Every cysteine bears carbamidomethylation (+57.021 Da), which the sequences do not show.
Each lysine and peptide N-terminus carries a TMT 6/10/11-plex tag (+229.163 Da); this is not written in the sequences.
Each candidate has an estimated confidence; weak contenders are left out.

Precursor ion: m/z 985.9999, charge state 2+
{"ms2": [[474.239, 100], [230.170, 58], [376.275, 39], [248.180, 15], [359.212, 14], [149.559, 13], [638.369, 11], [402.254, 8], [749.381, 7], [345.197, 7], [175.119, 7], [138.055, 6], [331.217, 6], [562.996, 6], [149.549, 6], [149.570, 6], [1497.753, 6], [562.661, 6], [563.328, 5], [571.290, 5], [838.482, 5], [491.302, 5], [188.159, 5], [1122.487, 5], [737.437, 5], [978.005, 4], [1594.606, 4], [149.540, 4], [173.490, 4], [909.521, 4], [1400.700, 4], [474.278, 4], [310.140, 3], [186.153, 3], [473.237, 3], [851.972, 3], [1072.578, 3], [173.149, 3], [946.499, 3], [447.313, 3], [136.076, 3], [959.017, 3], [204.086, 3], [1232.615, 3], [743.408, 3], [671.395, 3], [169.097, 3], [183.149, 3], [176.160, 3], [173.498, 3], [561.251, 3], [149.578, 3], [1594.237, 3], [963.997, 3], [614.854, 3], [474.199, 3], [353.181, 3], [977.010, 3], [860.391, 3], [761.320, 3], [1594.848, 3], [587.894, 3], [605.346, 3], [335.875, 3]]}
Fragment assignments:
  376.28 y1 +K
  491.30 y2 +D
  638.37 y3 +F
  737.44 y4 +V
  838.48 y5 +T
  909.52 y6 +A
  1072.58 y7 +Y
  1232.62 y8 +C
  1400.70 y10 +PA
  1497.75 y11 +P
  749.38 y11++
  359.21 b1 +E
  474.24 b2 +D
  571.29 b3 +P
  474.28 y2-NH3
  331.22 a1
  169.10 internal PA
  310.14 internal DPP
  136.08 immonium Y
  230.17 whole tag
Likeliest peptide: EDPPACYATVFDK (99%)
Formula: C83[13C]8H137N17[15N]2O27S
Precursor error: -0.4 ppm
Matched intensity: 60%
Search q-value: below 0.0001
Precursor neutral mass: 1969.985 Da

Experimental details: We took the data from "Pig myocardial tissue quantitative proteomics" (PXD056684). The sample material stems from Sus scrofa domesticus. Recorded for this sample: strain: Large White; material: myocardial tissue. Proteolysis: trypsin. Acquisition: HCD on Orbitrap Fusion.